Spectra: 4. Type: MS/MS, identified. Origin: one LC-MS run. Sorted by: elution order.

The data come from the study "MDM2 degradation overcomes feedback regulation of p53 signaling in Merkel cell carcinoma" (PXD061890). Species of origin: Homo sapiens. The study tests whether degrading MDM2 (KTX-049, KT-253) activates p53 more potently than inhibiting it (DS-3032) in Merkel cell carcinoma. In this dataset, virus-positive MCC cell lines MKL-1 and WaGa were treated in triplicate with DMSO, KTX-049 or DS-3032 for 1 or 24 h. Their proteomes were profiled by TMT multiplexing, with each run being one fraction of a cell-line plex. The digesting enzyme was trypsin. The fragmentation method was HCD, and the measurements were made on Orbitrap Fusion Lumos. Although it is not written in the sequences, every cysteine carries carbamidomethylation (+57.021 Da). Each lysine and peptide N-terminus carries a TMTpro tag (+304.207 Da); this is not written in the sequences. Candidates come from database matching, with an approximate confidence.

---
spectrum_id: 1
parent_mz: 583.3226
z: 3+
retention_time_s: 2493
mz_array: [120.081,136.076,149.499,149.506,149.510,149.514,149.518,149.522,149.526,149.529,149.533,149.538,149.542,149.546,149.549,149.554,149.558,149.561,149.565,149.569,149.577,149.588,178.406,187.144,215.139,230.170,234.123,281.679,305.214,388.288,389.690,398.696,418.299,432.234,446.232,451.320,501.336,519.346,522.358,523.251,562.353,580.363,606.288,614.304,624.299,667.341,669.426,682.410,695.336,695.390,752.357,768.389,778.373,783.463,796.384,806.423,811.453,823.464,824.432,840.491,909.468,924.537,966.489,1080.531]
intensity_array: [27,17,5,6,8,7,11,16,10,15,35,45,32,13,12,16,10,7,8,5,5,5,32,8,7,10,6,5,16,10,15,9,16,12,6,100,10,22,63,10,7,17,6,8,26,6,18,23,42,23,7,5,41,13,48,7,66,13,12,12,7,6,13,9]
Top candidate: LTYEIEDEK, strong, 90%
Chemical formula: C66[13C]14H128N12[15N]4O26
Calculated mass: 1746.9537 Da
Explained intensity: 32%
Assignments:
136.08	imm. Y
281.68	y2-18^2
305.21	tag ion
418.30	b1
451.32	y1
501.34	b2-18
519.35	b2
562.35	y2-18
580.36	y2
682.41	b3
695.39	y3
783.46	a4
806.42	y4-18
811.45	b4
824.43	y4
924.54	b5

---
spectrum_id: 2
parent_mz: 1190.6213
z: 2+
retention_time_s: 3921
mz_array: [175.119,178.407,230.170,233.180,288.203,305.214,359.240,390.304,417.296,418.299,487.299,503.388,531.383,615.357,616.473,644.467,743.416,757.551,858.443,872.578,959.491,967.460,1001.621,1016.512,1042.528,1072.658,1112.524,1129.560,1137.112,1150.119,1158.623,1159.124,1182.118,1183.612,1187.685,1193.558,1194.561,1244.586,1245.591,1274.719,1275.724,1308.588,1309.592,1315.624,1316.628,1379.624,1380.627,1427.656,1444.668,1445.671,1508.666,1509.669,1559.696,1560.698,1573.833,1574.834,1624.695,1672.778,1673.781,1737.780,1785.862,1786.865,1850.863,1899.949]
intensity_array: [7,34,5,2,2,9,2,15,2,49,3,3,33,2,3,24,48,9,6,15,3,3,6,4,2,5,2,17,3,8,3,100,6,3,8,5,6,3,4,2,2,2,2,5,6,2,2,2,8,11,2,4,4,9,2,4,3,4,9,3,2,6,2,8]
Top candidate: IIILDEADSM[+15.9949]TDGAQQALR, very strong, 99%
Chemical formula: C94[13C]7H171N25[15N]2O36S
Calculated mass: 2379.2276 Da
Explained intensity: 63%
Assignments:
175.12	y1
288.20	y2
305.21	tag ion
359.24	y3
390.30	a1
418.30	b1
487.30	y4
503.39	a2
531.38	b2
615.36	y5
616.47	a3
644.47	b3
743.42	y7
757.55	b4
858.44	y8
872.58	b5
959.49	y9
1001.62	b6
1042.53	y10-64
1072.66	b7
1129.56	y11-64
1158.62	precursor-64^2
1182.12	precursor-17^2
1187.69	b8
1193.56	y11
1194.56	y11+i
1244.59	y12-64
1245.59	y12-64+i
1274.72	b9
1275.72	b9+i
1308.59	y12
1309.59	y12+i
1315.62	y13-64
1316.63	y13-64+i
1379.62	y13
1380.63	y13+i
1444.67	y14-64
1445.67	y14-64+i
1508.67	y14
1509.67	y14+i
1559.70	y15-64
1573.83	b12-64
1672.78	y16-64
1785.86	y17-64

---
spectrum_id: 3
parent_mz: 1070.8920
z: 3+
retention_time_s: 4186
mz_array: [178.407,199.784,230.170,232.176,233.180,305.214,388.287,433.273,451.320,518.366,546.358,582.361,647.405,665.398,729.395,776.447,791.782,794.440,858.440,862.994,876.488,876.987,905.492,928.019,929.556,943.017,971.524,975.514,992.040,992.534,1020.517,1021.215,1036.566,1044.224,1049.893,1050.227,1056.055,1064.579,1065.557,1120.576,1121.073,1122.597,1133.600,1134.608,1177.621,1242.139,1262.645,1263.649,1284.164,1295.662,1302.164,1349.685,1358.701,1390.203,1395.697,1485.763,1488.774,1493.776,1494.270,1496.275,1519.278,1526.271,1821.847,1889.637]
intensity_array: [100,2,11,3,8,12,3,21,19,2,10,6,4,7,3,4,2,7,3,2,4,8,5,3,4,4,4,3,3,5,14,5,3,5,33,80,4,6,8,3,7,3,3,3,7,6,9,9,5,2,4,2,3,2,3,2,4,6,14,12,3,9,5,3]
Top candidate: QITEEDLEGKTEEEIEM[+15.9949]MK, very strong, 98%
Chemical formula: C118[13C]21H231N25[15N]6O49S2
Calculated mass: 3209.6505 Da
Explained intensity: 31%
Assignments:
305.21	tag ion
433.27	b1
451.32	y1
518.37	a2
546.36	b2
582.36	y2
647.41	b3
665.40	y3-64
729.40	y3
776.45	b4
794.44	y4-64
858.44	y4
876.49	b10^2
876.99	b10^2+i
905.49	b5
971.52	y5
1020.52	b6
1036.57	y6-64
1056.06	b13^2
1120.58	b14^2
1121.07	b14^2+i
1133.60	b7
1134.61	b7+i
1262.65	b8
1263.65	b8+i
1395.70	y9-64

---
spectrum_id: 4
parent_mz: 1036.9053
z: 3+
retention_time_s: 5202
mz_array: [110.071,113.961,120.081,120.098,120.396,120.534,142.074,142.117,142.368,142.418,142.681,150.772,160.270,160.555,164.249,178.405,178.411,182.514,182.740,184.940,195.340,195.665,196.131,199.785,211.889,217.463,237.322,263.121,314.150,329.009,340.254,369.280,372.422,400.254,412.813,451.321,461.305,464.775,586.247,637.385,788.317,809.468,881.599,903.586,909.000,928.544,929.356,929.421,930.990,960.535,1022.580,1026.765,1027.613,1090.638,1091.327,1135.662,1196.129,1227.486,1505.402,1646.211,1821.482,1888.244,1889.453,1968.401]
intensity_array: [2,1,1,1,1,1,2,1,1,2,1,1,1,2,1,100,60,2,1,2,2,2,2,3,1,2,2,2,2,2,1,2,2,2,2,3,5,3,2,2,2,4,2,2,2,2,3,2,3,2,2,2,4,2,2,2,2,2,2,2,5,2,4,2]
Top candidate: GVPQIEVTFDIDANGILNVTAADK, strong, 90%
Chemical formula: C126[13C]14H228N30[15N]4O44
Calculated mass: 3107.7000 Da
Explained intensity: 9%
Assignments:
120.08	imm. F
451.32	y1
461.31	b2
637.39	y3
809.47	y5
928.54	b6
1022.58	y7
1027.61	b7
1135.66	y8